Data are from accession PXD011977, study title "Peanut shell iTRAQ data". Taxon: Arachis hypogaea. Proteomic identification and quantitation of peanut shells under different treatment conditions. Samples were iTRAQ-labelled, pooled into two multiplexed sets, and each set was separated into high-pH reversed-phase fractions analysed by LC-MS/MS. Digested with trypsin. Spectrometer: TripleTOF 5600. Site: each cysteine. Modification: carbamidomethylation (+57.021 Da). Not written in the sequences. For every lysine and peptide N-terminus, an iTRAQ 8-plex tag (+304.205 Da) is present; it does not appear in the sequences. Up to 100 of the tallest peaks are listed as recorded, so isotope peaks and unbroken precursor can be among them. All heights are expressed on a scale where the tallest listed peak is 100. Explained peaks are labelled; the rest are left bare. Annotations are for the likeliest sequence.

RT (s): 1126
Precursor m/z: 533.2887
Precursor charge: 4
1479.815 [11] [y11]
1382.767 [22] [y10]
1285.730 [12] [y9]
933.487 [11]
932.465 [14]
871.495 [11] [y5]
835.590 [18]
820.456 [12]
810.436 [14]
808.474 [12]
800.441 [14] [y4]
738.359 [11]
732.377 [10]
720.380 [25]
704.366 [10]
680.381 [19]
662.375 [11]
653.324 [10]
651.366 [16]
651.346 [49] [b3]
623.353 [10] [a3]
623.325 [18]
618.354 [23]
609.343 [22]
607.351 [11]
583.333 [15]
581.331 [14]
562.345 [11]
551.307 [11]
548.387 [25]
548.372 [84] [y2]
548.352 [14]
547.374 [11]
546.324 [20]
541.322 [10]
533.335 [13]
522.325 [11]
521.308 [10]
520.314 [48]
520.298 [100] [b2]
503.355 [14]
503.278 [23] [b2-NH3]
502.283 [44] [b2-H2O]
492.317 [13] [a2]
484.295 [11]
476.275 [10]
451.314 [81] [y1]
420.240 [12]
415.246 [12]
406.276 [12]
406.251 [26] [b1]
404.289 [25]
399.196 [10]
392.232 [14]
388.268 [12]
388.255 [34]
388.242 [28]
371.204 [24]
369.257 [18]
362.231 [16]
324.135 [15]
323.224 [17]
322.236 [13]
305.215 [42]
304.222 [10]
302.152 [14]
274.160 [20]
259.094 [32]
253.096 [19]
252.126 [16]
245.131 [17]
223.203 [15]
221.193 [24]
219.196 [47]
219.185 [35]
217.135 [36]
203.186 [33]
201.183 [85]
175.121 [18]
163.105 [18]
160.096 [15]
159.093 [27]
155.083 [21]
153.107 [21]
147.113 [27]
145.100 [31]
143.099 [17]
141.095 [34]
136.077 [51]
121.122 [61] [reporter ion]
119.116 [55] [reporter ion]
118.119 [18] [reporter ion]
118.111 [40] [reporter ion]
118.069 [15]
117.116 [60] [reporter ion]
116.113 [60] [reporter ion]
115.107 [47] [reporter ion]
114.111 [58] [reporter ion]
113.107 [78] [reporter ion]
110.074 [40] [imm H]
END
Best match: TNMPPGPFIAHDPK [confident, 99%]
Mass error: -13.9 ppm
Bond coverage: 9 of 13
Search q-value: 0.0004
Order not shown by the fragments: G6-I9, H11-D12